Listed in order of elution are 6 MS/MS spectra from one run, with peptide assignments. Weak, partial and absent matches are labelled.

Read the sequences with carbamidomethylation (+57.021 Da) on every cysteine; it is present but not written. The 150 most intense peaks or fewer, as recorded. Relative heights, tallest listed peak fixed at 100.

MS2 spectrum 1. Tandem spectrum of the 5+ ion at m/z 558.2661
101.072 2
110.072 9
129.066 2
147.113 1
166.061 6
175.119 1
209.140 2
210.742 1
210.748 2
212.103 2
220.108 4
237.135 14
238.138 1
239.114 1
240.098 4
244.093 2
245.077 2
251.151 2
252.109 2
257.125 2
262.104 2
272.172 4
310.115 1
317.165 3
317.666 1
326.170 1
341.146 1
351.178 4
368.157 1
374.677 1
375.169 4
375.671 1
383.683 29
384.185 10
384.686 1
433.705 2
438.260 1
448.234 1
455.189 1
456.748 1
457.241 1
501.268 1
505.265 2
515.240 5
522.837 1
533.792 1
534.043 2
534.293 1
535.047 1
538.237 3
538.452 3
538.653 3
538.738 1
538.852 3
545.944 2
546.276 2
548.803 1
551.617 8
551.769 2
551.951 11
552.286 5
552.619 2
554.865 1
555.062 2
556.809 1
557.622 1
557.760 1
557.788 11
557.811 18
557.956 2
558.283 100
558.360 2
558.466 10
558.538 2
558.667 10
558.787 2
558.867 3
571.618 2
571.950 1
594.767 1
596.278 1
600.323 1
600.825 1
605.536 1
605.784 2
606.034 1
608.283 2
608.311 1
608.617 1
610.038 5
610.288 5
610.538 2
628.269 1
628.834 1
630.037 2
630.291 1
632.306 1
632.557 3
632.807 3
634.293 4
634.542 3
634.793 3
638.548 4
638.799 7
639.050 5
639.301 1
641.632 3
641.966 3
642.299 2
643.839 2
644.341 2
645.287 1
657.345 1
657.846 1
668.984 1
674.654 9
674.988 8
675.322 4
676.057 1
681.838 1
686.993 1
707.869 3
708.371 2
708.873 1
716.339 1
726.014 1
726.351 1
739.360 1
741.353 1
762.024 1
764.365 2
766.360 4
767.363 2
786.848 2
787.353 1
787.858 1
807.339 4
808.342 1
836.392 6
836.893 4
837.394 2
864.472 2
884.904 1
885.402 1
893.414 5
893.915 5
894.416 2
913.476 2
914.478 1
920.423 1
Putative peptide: VHNPGHSHVHLPERN[Deamidated]GHDPGRGHQD
Est. probability: 99%
PTMs: deamidation on N15
Theoretical neutral mass: 2786.2883 Da
Error: +2.1 ppm
Explained intensity: 29%
Protein's organism: Homo sapiens
Neutral mass: 2786.294 Da
Fragment assignments:
101.072	immonium Q
110.072	immonium H
209.140	a2
237.135	b2
238.138	b2 M+1
244.093	y2-H2O
245.077	y2-NH3
262.104	y2
310.115	int. N[Deamidated]GH
351.178	b3
374.677	y7-H2O^2+
375.169	y7-NH3^2+
375.671	y7-NH3^2+ M+1
383.683	y7^2+
384.185	y7^2+ M+1
384.686	y7^2+ M+2
433.705	b8^2+
448.234	b4
505.265	int. PGRGH
538.237	y10^2+
538.452	y24^5+
538.653	y24^5+ M+1
538.738	y10^2+ M+1
538.852	y24^5+ M+2
551.769	b10^2+
554.865	precursor-NH3^5+
555.062	precursor-NH3^5+ M+1
571.618	b15^3+
571.950	b15^3+ M+1
608.283	y16^3+
608.311	b11^2+
608.617	y16^3+ M+1
674.654	b18^3+
674.988	b18^3+ M+1
675.322	b18^3+ M+2
686.993	y18^3+
726.014	b20^3+
726.351	b20^3+ M+1
766.360	y7
767.363	y7 M+1
786.848	y14^2+
787.353	y14^2+ M+1
787.858	y14^2+ M+2

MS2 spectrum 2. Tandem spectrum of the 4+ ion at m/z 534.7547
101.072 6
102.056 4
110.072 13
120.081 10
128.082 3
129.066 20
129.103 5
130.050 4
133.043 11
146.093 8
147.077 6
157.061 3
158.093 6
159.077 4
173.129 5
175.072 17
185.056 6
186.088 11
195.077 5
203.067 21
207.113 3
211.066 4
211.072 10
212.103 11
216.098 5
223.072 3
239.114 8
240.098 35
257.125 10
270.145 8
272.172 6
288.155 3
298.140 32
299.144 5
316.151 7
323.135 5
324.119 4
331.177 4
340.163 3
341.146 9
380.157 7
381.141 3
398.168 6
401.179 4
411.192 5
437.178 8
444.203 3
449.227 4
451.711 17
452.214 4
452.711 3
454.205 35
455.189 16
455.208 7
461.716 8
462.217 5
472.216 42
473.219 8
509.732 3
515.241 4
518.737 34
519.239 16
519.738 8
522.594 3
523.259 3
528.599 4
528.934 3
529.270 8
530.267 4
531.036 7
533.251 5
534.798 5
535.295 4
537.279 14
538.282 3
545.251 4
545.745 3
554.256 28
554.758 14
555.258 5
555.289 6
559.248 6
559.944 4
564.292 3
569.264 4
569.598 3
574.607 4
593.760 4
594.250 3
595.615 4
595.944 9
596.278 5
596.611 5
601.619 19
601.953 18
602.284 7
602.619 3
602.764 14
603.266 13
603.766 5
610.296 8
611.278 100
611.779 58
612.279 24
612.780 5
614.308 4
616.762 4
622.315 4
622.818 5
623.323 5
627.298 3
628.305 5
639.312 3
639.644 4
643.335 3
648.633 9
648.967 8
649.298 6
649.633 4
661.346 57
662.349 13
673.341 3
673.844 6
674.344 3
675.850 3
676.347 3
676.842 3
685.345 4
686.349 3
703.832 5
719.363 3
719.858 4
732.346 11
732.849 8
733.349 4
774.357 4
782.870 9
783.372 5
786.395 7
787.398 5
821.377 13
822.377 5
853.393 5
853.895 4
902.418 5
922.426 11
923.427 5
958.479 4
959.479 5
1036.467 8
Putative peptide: [Acetyl]-CLRDSLKNANTCPTCRK
Est. probability: 90%
PTMs: acetylation on the N-terminus
Theoretical neutral mass: 2135.0034 Da
Error: -6.4 ppm
Explained intensity: 41%
Protein's organism: Homo sapiens
Neutral mass: 2134.990 Da
Fragment assignments:
129.103	y1-H2O
133.043	immonium C(cam)
298.140	int. DSL-H2O
299.144	int. DSL-H2O M+1
316.151	int. DSL
331.177	y5^2+
401.179	int. NANT
411.192	y6^2+
461.716	y7^2+
462.217	y7^2+ M+1
509.732	y8-H2O^2+
515.241	int. PTCR
518.737	y8^2+
519.239	y8^2+ M+1
519.738	y8^2+ M+2
545.251	y9-H2O^2+
545.745	y9-NH3^2+
554.256	y9^2+
554.758	y9^2+ M+1
555.258	y9^2+ M+2
564.292	y4
602.764	y10-NH3^2+
603.266	y10-NH3^2+ M+1
603.766	y10-NH3^2+ M+2
611.278	y10^2+
611.779	y10^2+ M+1
612.279	y10^2+ M+2
612.780	y10^2+ M+3
643.335	y5-H2O
661.346	y5
662.349	y5 M+1
821.377	y6
822.377	y6 M+1
922.426	y7
923.427	y7 M+1
958.479	y16-H2O^2+
1036.467	y8

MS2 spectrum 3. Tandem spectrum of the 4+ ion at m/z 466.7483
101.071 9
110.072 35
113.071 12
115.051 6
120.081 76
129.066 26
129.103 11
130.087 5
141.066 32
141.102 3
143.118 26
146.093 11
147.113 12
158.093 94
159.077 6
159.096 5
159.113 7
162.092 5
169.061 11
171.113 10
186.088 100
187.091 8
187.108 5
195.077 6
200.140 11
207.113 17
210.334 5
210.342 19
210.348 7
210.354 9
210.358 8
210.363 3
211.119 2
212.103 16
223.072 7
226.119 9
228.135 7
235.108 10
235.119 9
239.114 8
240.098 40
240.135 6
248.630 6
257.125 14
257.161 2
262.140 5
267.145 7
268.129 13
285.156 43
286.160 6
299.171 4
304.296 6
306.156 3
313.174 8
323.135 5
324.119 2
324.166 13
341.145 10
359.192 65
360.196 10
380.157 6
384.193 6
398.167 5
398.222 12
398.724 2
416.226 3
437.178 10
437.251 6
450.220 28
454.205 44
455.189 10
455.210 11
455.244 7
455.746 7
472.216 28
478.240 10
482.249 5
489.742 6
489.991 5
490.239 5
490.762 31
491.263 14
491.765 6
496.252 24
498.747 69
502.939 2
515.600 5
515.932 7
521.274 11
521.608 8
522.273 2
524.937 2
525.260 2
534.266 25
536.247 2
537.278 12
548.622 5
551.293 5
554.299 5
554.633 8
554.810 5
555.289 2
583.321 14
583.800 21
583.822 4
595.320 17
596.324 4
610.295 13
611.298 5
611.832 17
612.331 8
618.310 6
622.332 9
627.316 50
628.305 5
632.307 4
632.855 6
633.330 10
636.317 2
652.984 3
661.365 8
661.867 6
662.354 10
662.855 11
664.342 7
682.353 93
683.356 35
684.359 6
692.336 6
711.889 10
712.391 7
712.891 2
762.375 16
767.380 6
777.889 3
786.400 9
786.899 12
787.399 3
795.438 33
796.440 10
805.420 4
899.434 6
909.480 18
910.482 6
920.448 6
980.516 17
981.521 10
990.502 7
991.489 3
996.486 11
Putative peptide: [Acetyl]-WSRNAVKANISVHPDK
Est. probability: 90%
PTMs: acetylation on the N-terminus
Theoretical neutral mass: 1862.9751 Da
Error: -5.9 ppm
Explained intensity: 30%
Protein's organism: Homo sapiens
Neutral mass: 1862.964 Da
Fragment assignments:
110.072	immonium H
129.103	y1-H2O
130.087	y1-NH3
147.113	y1
248.630	y4^2+
262.140	y2
285.156	int. NAV
286.160	int. NAV M+1
299.171	int. ANI
306.156	int. SVH-H2O
324.166	int. SVH
359.192	y3
360.196	y3 M+1
398.222	y7^2+
398.724	y7^2+ M+1
437.251	int. ISVH
455.244	y8^2+
455.746	y8^2+ M+1
478.240	y4-H2O
482.249	y9-NH3^2+
490.762	y9^2+
491.263	y9^2+ M+1
491.765	y9^2+ M+2
496.252	y4
554.810	y10^2+
595.320	y5
596.324	y5 M+1
664.342	y6-H2O
682.353	y6
683.356	y6 M+1
684.359	y6 M+2
795.438	y7
796.440	y7 M+1
909.480	y8
910.482	y8 M+1
980.516	y9
981.521	y9 M+1
Likely interfering peptide: FSVAPHETQTQR, charge 3, m/z 467.57; its peaks: b2 235.108, y5 633.330, y6 762.375, y7 899.434, y8 996.486

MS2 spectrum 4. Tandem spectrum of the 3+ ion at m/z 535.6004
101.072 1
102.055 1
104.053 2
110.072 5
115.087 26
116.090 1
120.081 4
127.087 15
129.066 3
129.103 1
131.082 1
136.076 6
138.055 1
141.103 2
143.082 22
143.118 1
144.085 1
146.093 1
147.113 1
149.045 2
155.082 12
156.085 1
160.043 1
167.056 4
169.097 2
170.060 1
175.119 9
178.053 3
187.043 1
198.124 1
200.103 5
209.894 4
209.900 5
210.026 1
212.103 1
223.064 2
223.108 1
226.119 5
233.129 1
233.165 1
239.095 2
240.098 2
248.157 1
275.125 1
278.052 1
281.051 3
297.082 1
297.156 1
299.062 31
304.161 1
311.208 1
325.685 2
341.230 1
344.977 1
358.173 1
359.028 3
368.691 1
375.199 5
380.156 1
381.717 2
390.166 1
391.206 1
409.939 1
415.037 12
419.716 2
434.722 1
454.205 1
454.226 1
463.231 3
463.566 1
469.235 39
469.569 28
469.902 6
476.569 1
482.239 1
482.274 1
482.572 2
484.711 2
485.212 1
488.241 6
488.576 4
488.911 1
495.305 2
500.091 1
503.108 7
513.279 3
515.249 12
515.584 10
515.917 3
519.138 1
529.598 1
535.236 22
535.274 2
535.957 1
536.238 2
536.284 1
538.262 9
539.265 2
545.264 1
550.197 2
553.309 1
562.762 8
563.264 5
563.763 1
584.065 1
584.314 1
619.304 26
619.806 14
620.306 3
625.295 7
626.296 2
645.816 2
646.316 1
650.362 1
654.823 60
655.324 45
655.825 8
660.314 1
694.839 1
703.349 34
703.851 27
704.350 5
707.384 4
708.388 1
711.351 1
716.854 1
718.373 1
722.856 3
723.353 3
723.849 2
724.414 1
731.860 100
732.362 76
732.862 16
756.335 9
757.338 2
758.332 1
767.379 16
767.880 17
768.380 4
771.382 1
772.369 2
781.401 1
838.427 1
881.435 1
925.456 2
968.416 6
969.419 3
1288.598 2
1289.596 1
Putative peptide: AAGPALRPDMSYAER
Est. probability: 99%
PTMs: none
Theoretical neutral mass: 1603.7777 Da
Error: +1.1 ppm
Explained intensity: 78%
Protein's organism: Homo sapiens
Neutral mass: 1603.779 Da
Fragment assignments:
101.072	int. AG-CO
102.055	immonium E
104.053	immonium M
115.087	a2
116.090	a2 M+1
127.087	int. GP-CO
129.066	int. AG
136.076	immonium Y
141.103	int. PA-CO
143.082	b2
144.085	b2 M+1
155.082	int. GP
156.085	int. GP M+1
169.097	int. PA
175.119	y1
200.103	b3
226.119	int. AGP
297.156	b4
304.161	y2
341.230	int. ALR
358.173	y3-NH3
375.199	y3
469.235	y12^3+
469.569	y12^3+ M+1
469.902	y12^3+ M+2
482.239	b10-NH3^2+
482.274	int. LRPD
484.711	y8^2+
485.212	y8^2+ M+1
488.241	y13^3+
488.576	y13^3+ M+1
488.911	y13^3+ M+2
529.598	precursor-H2O^3+
538.262	y4
539.265	y4 M+1
562.762	y9^2+
563.264	y9^2+ M+1
563.763	y9^2+ M+2
619.304	y10^2+
619.806	y10^2+ M+1
620.306	y10^2+ M+2
625.295	y5
626.296	y5 M+1
645.816	y11-H2O^2+
646.316	y11-H2O^2+ M+1
650.362	int. PALRPD
654.823	y11^2+
655.324	y11^2+ M+1
655.825	y11^2+ M+2
694.839	y12-NH3^2+
703.349	y12^2+
703.851	y12^2+ M+1
704.350	y12^2+ M+2
722.856	y13-H2O^2+
723.353	y13-NH3^2+
723.849	y13-NH3^2+ M+1
731.860	y13^2+
732.362	y13^2+ M+1
732.862	y13^2+ M+2
756.335	y6
757.338	y6 M+1
767.379	y14^2+
767.880	y14^2+ M+1
768.380	y14^2+ M+2
968.416	y8
969.419	y8 M+1

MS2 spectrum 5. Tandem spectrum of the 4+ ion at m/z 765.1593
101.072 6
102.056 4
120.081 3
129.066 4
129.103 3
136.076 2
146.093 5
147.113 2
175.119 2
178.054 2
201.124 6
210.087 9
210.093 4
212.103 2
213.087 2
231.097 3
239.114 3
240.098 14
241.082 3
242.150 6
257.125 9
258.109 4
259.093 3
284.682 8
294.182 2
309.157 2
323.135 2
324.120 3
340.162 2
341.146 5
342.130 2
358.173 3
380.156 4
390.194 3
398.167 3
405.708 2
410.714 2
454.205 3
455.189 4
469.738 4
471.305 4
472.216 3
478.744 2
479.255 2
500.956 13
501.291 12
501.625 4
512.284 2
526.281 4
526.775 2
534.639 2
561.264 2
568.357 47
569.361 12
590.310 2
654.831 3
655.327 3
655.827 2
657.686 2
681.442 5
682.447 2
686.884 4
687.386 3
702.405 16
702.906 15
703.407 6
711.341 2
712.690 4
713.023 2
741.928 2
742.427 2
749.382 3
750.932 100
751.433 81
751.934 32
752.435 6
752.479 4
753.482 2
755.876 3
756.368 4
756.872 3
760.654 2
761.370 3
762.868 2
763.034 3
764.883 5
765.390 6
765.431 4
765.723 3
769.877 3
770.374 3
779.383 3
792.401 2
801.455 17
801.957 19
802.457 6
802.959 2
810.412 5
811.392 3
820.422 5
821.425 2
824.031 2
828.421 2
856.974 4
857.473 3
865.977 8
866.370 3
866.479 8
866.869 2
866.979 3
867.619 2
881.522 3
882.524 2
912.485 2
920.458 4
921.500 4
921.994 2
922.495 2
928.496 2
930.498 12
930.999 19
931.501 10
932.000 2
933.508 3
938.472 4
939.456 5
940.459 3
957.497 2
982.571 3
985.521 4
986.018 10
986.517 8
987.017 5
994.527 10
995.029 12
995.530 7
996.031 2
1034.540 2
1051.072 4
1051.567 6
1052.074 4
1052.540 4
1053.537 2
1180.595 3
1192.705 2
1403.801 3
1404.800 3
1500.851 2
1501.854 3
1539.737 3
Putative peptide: WEREVKQLQEETPPGGPLTEALPPARK isolated at M+1
Est. probability: 65%
Other candidates: WEREVKQ[Deamidated]LQEETPPGGPLTEALPPARK, 20%
Protein's organism: Homo sapiens
Neutral mass: 3056.608 Da (M+1 peak)
Fragment assignments (first sequence):
101.072	immonium Q
102.056	immonium E
129.103	y1-H2O
147.113	y1
212.103	int. PGG
213.087	int. ET-H2O
231.097	int. ET
240.098	int. QE-H2O
241.082	int. EE-H2O
242.150	int. QL
258.109	int. QE
259.093	int. EE
284.682	y5^2+
309.157	int. PPGG
471.305	y4
500.956	y15^3+
501.291	y15^3+ M+1
501.625	y15^3+ M+2
534.639	y16^3+
568.357	y5
569.361	y5 M+1
655.327	b10-NH3^2+
655.827	b10-NH3^2+ M+1
681.442	y6
682.447	y6 M+1
702.405	y14^2+
702.906	y14^2+ M+1
703.407	y14^2+ M+2
741.928	y15-H2O^2+
742.427	y15-H2O^2+ M+1
750.932	y15^2+
751.433	y15^2+ M+1
751.934	y15^2+ M+2
752.435	y15^2+ M+3
752.479	y7
753.482	y7 M+1
760.654	precursor-NH3^4+
801.455	y16^2+
801.957	y16^2+ M+1
802.457	y16^2+ M+2
802.959	y16^2+ M+3
856.974	y17-H2O^2+
857.473	y17-H2O^2+ M+1
865.977	y17^2+
866.479	y17^2+ M+1
866.979	y17^2+ M+2
881.522	y8
882.524	y8 M+1
921.500	y18-H2O^2+
930.498	y18^2+
930.999	y18^2+ M+1
931.501	y18^2+ M+2
932.000	y18^2+ M+3
982.571	y9
985.521	y19-H2O^2+
986.018	y19-NH3^2+
986.517	y19-NH3^2+ M+1
987.017	y19-NH3^2+ M+2
994.527	y19^2+
995.029	y19^2+ M+1
995.530	y19^2+ M+2
996.031	y19^2+ M+3
1051.072	y20^2+
1051.567	b8-H2O
1192.705	y11
1403.801	y14
1404.800	y14 M+1
1500.851	y15
1501.854	y15 M+1
1539.737	b12-NH3

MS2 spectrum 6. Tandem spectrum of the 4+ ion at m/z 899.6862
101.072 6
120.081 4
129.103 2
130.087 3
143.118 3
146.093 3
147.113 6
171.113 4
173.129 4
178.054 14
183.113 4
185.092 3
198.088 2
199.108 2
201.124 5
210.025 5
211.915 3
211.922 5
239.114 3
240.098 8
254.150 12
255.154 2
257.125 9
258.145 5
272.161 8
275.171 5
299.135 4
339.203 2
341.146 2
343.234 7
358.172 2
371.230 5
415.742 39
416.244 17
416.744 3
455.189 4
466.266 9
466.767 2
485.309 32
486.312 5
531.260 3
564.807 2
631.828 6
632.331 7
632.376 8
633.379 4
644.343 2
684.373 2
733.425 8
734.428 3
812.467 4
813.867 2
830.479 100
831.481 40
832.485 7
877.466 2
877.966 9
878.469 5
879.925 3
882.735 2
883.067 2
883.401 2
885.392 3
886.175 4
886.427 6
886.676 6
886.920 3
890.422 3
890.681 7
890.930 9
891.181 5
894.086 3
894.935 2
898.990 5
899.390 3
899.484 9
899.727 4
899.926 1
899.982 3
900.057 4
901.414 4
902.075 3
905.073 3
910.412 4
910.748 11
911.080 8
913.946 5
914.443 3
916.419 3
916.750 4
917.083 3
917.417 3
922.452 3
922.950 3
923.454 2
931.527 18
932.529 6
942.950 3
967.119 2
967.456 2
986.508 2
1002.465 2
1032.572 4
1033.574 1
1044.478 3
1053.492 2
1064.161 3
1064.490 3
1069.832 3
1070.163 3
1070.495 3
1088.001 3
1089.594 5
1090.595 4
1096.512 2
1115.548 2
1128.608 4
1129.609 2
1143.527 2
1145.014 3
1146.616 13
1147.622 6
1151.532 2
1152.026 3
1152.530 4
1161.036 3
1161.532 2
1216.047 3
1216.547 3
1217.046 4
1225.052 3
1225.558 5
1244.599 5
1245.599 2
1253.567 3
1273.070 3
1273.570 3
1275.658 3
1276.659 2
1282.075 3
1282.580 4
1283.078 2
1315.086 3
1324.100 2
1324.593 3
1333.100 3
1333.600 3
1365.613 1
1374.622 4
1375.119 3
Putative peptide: EERLSAVCIADREEKGCTSQEGGTTPTFPIQK isolated at M+1
Est. probability: 90%
PTMs: only the fixed ones
Theoretical neutral mass: 3593.7090 Da
Explained intensity: 65%
Protein's organism: Homo sapiens
Neutral mass: 3594.716 Da (M+1 peak)
Fragment assignments:
101.072	immonium Q
120.081	immonium F
129.103	y1-H2O
130.087	y1-NH3
143.118	int. AV-CO
147.113	y1
171.113	int. AV
173.129	int. LS-CO
183.113	int. LS-H2O
199.108	int. TP
201.124	int. LS
254.150	int. LSA-H2O
255.154	int. LSA-H2O M+1
258.145	y2-NH3
272.161	int. LSA
275.171	y2
339.203	int. PIQ
371.230	y3-NH3
415.742	y7^2+
416.244	y7^2+ M+1
416.744	y7^2+ M+2
466.266	y8^2+
466.767	y8^2+ M+1
485.309	y4
486.312	y4 M+1
564.807	y11-H2O^2+
632.376	y5
633.379	y5 M+1
684.373	int. PTFPIQ
733.425	y6
734.428	y6 M+1
812.467	y7-H2O
830.479	y7
831.481	y7 M+1
832.485	y7 M+2
894.935	precursor-H2O^4+
913.946	b16-NH3^2+
914.443	b16-NH3^2+ M+1
922.452	b16^2+
922.950	b16^2+ M+1
923.454	b16^2+ M+2
931.527	y8
932.529	y8 M+1
1002.465	b17^2+
1032.572	y9
1033.574	y9 M+1
1044.478	b18-NH3^2+
1069.832	b29^3+
1070.163	b29^3+ M+1
1070.495	b29^3+ M+2
1088.001	b19-NH3^2+
1089.594	y10
1090.595	y10 M+1
1096.512	b19^2+
1128.608	y11-H2O
1129.609	y11-H2O M+1
1146.616	y11
1147.622	y11 M+1
1151.532	b20-H2O^2+
1152.026	b20-H2O^2+ M+1
1152.530	b20-H2O^2+ M+2
1216.047	b21-H2O^2+
1216.547	b21-H2O^2+ M+1
1217.046	b21-H2O^2+ M+2
1225.052	b21^2+
1225.558	b21^2+ M+1
1244.599	b11
1245.599	b11 M+1
1253.567	b22^2+
1273.070	b23-H2O^2+
1273.570	b23-H2O^2+ M+1
1275.658	y12
1276.659	y12 M+1
1282.075	b23^2+
1282.580	b23^2+ M+1
1283.078	b23^2+ M+2
1374.622	b25-NH3^2+
1375.119	b25-NH3^2+ M+1

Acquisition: organism=Homo sapiens. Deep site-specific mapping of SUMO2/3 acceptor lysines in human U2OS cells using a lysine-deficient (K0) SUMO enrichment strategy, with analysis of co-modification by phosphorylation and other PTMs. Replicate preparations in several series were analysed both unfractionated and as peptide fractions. The peptide ions were fragmented by HCD.